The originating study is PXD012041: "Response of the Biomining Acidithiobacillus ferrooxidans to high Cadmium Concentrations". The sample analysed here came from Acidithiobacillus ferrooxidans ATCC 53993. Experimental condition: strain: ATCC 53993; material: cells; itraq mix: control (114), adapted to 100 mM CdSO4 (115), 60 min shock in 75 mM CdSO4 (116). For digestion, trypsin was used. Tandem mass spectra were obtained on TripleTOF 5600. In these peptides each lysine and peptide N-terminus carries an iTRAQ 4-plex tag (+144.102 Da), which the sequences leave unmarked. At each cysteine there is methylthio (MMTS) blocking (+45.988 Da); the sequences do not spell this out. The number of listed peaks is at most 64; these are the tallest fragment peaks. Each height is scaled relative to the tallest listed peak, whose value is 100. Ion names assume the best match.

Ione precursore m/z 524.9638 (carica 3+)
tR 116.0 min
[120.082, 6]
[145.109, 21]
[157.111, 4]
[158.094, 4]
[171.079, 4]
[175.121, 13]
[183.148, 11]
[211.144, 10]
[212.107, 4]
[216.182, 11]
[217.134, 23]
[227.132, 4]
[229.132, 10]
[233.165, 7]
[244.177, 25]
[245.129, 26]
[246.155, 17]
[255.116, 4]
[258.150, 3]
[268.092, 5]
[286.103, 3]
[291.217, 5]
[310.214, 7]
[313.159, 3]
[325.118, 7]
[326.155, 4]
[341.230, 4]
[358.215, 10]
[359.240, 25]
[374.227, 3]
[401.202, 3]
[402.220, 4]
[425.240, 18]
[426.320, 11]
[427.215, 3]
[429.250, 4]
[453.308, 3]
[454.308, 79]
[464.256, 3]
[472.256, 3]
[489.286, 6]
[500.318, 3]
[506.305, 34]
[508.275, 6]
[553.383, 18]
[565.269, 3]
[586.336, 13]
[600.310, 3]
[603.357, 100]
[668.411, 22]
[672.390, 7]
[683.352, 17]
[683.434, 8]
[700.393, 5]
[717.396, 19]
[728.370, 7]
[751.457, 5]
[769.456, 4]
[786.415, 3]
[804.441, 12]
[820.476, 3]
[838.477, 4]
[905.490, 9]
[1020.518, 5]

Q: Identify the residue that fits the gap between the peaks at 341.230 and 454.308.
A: Here the gap is 113.078, a match for leucine or isoleucine (L/I) with its residue mass of 113.084.

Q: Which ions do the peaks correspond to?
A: y5 = 603.36, b3 = 454.31, y4 = 506.31, internal PF = 245.13, y3 = 359.24, b1 = 244.18, internal PF-CO = 217.13, b5 = 668.41, cleaved tag = 145.11, y6 = 717.40, internal PLVD = 425.24, b4 = 553.38, y2 = 246.16, y5-NH3 = 586.34, y1 = 175.12, y7 = 804.44, internal PL-CO = 183.15, a1 = 216.18, a3 = 426.32, internal PL = 211.14, internal PFI = 358.22, y2-NH3 = 229.13, y8 = 905.49, internal PLV = 310.21, Imm-F = 120.08, y4-NH3 = 489.29, b6-H2O = 751.46, y9 = 1020.52, b7-H2O = 838.48, b2 = 341.23, y1-NH3 = 158.09, internal PFIA = 429.25, b6 = 769.46, internal NPFI = 472.26, y7-H2O = 786.42

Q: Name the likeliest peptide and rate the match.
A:
- VPLVDTSNPFIAR: secure, 99%

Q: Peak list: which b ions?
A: b1, b2, b3, b4, b5 and b6.

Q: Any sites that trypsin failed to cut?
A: No missed sites.